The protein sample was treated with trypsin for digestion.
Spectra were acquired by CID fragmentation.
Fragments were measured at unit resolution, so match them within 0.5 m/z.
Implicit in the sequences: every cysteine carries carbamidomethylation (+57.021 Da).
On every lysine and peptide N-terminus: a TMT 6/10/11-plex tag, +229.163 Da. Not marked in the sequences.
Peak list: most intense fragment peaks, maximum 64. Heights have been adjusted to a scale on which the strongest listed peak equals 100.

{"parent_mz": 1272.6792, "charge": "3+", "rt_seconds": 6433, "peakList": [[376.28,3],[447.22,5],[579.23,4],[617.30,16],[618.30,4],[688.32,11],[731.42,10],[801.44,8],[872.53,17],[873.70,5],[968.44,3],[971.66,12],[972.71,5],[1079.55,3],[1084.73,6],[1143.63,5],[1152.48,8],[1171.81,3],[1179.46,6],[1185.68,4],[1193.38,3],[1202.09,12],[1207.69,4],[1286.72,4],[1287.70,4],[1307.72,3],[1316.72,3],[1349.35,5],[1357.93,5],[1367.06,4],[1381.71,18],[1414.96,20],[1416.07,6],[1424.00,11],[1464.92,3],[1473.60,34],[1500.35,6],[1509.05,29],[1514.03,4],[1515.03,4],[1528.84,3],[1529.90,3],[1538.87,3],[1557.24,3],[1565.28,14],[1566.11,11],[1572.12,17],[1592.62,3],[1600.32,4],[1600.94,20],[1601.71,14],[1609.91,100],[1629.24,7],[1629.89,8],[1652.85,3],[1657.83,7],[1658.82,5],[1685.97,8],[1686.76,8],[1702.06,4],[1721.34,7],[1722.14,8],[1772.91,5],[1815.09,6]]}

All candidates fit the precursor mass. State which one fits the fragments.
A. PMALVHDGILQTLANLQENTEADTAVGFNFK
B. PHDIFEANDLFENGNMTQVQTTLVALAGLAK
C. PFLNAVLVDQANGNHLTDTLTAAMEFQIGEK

B, peptide PHDIFEANDLFENGNMTQVQTTLVALAGLAK.

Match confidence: 99%
Peak labels: 1414.96: y12; 1381.71: b10; 872.53: y7; 617.30: y4; 971.66: y8; 688.32: y5; 801.44: y6; 1657.83: b12; 1416.07: y12 13C; 1084.73: y9; 447.22: y2; 972.71: y8 13C; 873.70: y7 13C; 1658.82: b12 13C; 1515.03: y13 13C; 1514.03: y13; 1185.68: y10; 1600.32: b27^2; 1286.72: y11; 579.23: b3; 1287.70: y11 13C; 618.30: y4 13C; 1529.90: b11 13C; 968.44: b6; 1528.84: b11; 376.28: y1